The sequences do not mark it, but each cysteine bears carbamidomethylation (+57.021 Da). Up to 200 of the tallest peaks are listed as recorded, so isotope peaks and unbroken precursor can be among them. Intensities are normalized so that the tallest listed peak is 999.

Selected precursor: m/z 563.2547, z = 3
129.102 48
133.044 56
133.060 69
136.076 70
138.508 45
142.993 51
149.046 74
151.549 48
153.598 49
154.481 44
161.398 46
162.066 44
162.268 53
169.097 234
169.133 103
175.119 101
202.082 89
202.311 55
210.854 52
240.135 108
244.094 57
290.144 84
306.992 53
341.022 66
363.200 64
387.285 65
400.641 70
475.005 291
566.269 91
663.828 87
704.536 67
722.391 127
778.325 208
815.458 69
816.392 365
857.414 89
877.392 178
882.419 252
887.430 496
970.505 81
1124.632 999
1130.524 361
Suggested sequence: SNCPVCLEDIHTSR
Estimated probability: 99%
PTMs: only the fixed ones | Chemical formula: C67H110N22O25S2 | Calculated mass: 1686.7454 Da | Precursor mass error: -1.8 ppm | Intensity explained: 16% | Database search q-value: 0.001 | Neutral mass: 1686.742 Da | Order taken from the database: S1-N2, P4-V5, E8-H11, T12-S13
Annotated peaks: 175.119: y1+; 363.200: y3+; 857.414: y7+; 970.505: y8+; 1130.524: y9+; 663.828: y11++; 202.082: b2+; 133.044: imm. C(cam)

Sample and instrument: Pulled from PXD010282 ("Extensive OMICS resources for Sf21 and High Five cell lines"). Species listed for the study: Spodoptera frugiperda and Trichoplusia ni. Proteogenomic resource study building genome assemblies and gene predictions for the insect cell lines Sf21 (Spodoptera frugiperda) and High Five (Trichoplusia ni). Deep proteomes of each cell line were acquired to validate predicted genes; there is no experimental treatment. Sample conditions: strain: High Five; material: cells; extract: tryptic peptides, high pH reversed-phase prefractionated; method: MaxQuant Andromeda peak list, HCD FTMS. Digestion of the proteins employed trypsin. The peak lists were processed by MaxQuant, which moves fragments of known charge to their 1+ m/z.